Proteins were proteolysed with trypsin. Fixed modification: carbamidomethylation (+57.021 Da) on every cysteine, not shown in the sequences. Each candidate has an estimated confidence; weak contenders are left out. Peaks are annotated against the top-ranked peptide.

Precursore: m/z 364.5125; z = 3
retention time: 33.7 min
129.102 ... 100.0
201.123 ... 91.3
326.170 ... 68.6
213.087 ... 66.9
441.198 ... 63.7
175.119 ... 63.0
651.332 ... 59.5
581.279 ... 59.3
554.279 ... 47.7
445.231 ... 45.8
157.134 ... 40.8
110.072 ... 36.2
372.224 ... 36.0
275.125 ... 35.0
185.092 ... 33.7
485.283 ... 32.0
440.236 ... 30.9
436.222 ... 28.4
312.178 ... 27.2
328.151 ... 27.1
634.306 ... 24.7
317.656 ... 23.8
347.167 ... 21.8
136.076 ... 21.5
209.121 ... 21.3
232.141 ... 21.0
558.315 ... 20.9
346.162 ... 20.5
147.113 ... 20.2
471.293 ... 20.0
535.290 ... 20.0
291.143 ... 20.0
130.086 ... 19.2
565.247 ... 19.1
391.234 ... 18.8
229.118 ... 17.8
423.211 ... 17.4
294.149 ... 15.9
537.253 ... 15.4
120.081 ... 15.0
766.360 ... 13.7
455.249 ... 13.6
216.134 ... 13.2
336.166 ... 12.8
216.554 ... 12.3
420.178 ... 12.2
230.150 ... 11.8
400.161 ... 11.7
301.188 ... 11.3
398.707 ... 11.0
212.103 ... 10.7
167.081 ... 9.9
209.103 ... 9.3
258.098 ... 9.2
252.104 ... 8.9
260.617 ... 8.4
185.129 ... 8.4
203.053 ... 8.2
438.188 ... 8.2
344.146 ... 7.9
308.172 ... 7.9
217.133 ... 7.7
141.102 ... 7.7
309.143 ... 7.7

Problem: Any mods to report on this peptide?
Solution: No.

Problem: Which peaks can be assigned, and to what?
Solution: 175.119 is y1+ +R | 312.178 is y2+ +H | 440.236 is y3+ +Q | 554.279 is y4+ +N | 651.332 is y5+ +P | 766.360 is y6+ +D | 213.087 is b2+ +PD | 326.170 is b3+ +I | 441.198 is b4+ +D | 423.211 is y3-NH3+ | 537.253 is y4-NH3+ | 634.306 is y5-NH3+ | 317.656 is y5-NH3++ | 185.092 is a2+ | 344.146 is internal-DID | 110.072 is immonium H

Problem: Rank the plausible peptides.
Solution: PDIDPNQHR (confidence 0.99)

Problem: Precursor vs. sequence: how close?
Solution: The calculated m/z is 364.5125, so the error is +0.1 ppm.

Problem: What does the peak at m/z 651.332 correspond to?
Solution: m/z 651.332 is assigned as y5+, that is, the last 5 residues (PNQHR), charge 1+.